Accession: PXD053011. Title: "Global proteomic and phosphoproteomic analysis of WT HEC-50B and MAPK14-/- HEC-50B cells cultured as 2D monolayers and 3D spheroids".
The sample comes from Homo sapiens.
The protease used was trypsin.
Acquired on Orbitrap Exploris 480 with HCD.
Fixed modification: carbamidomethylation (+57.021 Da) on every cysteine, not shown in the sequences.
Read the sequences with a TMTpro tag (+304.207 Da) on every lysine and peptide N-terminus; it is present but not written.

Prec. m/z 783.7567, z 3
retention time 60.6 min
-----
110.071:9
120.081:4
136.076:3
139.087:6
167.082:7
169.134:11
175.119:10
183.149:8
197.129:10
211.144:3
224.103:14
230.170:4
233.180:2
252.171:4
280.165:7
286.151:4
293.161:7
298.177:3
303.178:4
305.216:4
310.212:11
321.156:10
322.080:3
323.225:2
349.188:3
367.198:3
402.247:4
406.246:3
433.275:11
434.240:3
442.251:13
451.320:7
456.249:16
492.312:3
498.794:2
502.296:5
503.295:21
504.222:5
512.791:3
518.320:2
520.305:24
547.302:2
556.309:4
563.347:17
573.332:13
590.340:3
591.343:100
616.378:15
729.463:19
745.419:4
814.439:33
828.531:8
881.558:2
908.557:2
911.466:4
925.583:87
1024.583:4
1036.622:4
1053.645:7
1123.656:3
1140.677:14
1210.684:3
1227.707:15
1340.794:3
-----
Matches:
#1 QSAPGS(ph)PLSSQPVLITVQR, confident, 99%
Modified residues: phosphorylation on S6; Error: +2.4 ppm; Backbone bonds with an ion: 16 of 18; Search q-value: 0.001; Measured neutral mass: 2348.248 Da; Termini: one end was not made by the enzyme
Fragment assignments: 169.13 [internal PV-CO] | 175.12 [y_1] | 183.15 [internal PL-CO] | 197.13 [internal PV] | 211.14 [internal PL] | 280.17 [internal PLS-H2O] | 286.15 [y_2-NH3] | 298.18 [internal PLS] | 303.18 [y_2] | 305.22 [intact tag] | 310.21 [internal PVL] | 322.08 [internal PGS(ph)] | 402.25 [y_3] | 433.28 [b_1] | 492.31 [a_2] | 502.30 [b_2-H2O] | 503.30 [y_4] | 518.32 [y_9-H2O²⁺] | 520.31 [b_2] | 563.35 [a_3] | 573.33 [b_3-H2O] | 591.34 [b_3] | 616.38 [y_5] | 729.46 [y_6] | 745.42 [b_5] | 814.44 [b_6-H3PO4] | 828.53 [y_7] | 908.56 [y_8-NH3] | 925.58 [y_8] | 1024.58 [b_8-H3PO4] | 1036.62 [y_9-NH3] | 1053.65 [y_9] | 1123.66 [y_10-NH3] | 1140.68 [y_10] | 1210.68 [y_11-NH3] | 1227.71 [y_11] | 1340.79 [y_12]